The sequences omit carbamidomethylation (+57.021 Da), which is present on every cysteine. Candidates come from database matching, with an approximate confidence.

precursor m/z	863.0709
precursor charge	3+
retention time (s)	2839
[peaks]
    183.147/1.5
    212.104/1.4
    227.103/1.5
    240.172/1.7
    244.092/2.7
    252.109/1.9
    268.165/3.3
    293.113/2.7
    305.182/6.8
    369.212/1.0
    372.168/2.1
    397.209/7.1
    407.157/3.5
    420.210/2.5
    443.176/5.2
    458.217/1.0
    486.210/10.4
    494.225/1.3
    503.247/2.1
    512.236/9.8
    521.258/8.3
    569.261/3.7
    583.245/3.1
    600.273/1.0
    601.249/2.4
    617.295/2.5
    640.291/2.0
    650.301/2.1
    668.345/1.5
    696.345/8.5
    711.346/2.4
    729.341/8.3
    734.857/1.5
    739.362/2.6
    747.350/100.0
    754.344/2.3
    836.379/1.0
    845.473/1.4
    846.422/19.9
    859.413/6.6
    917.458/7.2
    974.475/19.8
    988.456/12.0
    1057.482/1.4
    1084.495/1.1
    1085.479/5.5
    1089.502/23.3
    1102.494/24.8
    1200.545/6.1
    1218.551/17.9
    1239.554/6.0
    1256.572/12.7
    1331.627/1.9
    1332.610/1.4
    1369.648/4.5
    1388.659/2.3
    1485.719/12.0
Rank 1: FSHNPIYENPGLEDGAVPETDGTK [0.99]
PTMs: none; Monoisotopic mass: 2586.1874 Da; Precursor mass error: +1.3 ppm; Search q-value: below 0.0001; From protein: CAP-Gly domain-containing protein (SMACR_04634, A0A8S8ZZ14); Residues: 354-377; Precursor neutral mass: 2586.191 Da; Residues the ladder does not order: F1-H3, P5-I6, G22-K24
Peak identities: {"y(3) +GTK": 305.182, "y(4) +D": 420.210, "y(5) +T": 521.258, "y(6) +E": 650.301, "y(7) +P": 747.350, "y(8) +V": 846.422, "y(9) +A": 917.458, "y(10) +G": 974.475, "y(11) +D": 1089.502, "y(12) +E": 1218.551, "y(13) +L": 1331.627, "y(14) +G": 1388.659, "y(15) +P": 1485.719, "b(3) +FSH": 372.168, "b(4) +N": 486.210, "b(6) +PI": 696.345, "b(7) +Y": 859.413, "b(8) +E": 988.456, "b(9) +N": 1102.494, "b(10)²⁺ +P": 600.273, "b(11) +G": 1256.572, "b(12) +L": 1369.648, "b(20)²⁺": 1084.495, "y(5)-H2O": 503.247, "y(7)-H2O": 729.341, "y(12)-H2O": 1200.545, "b(9)-NH3": 1085.479, "b(11)-NH3": 1239.554, "a(4)": 458.217, "int NP": 212.104, "int PE": 227.103, "int EN": 244.092, "int HN": 252.109, "int PGL": 268.165, "int YE": 293.113, "int PGLE": 397.209, "int YEN": 407.157, "int PETD": 443.176, "int PGLED": 512.236, "int PGLEDG": 569.261, "int PETDGT": 601.249, "int PIYEN": 617.295}

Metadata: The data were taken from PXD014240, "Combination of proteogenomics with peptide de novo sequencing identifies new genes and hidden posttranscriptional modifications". Sample from Sordaria macrospora. Recorded for this sample: strain: R19027 (wild type); genotype: wild type; genome: PRJNA391581; material: mycelium; time: 7 days; medium: BMM liquid medium; method: trypsin digestion, pH 8. The proteins underwent trypsin digestion.